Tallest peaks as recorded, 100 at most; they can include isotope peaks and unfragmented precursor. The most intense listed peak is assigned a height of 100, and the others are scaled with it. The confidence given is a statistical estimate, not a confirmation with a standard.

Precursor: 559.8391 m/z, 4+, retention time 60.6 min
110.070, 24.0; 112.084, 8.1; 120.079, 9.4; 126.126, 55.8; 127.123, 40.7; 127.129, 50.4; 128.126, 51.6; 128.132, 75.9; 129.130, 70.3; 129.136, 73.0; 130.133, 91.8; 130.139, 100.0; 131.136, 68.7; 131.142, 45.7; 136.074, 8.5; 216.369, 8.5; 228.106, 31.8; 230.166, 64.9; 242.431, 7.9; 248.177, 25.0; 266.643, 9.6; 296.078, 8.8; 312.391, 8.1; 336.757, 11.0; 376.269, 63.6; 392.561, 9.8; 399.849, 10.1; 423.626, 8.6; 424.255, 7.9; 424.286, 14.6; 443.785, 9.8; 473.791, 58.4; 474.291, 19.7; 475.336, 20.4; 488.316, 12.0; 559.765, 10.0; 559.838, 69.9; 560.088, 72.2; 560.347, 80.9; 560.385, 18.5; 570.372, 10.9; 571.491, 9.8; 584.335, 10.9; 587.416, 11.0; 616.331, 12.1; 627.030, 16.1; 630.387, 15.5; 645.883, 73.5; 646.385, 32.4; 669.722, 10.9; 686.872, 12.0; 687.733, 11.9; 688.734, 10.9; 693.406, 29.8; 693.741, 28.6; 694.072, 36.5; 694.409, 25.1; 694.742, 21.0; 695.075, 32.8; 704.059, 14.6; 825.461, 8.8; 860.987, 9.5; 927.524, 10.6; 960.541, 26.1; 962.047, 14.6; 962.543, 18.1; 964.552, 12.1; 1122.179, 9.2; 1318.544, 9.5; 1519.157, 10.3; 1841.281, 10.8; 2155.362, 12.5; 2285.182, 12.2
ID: (tmt)-K(tmt)LFQSLDVSERVK(tmt) 0.99
Calculated monoisotopic mass: 2235.3559 Da; Explained intensity: 63%; Bond coverage: 7 of 12; From protein: TBC domain-containing protein kinase-like protein (Tbck, Q8BM85); Order not fixed by the main ion series: L2-F3, S5-D7, S9-R11
Marked peaks:
  112.08 imm. R-NH3
  120.08 imm. F
  126.13 reporter
  127.12 reporter
  127.13 reporter
  128.13 reporter
  128.13 reporter
  129.13 reporter
  129.14 reporter
  130.13 reporter
  130.14 reporter
  131.14 reporter
  131.14 reporter
  230.17 cleaved tag
  376.27 y1
  424.26 y5(2+)
  424.29 b3(2+)
  473.79 y6(2+)
  474.29 y6(2+) iso1
  475.34 y2
  488.32 b4(2+)
  559.84 prec(4+)
  560.09 prec(4+) iso1
  587.42 b1
  645.88 b7(2+)
  646.39 b7(2+) iso1
  686.87 y10-NH3(2+)
  825.46 y12(2+)

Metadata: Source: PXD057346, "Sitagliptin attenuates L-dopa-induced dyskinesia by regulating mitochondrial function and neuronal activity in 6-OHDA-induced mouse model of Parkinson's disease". Sample from Mus musculus. Sample conditions: run type: fraction series; material: striatum; mixed conditions: vehicle + L-dopa and sitagliptin + L-dopa; fraction: fraction 05. Digestion protease: trypsin. Acquired on Orbitrap Exploris 240 with HCD.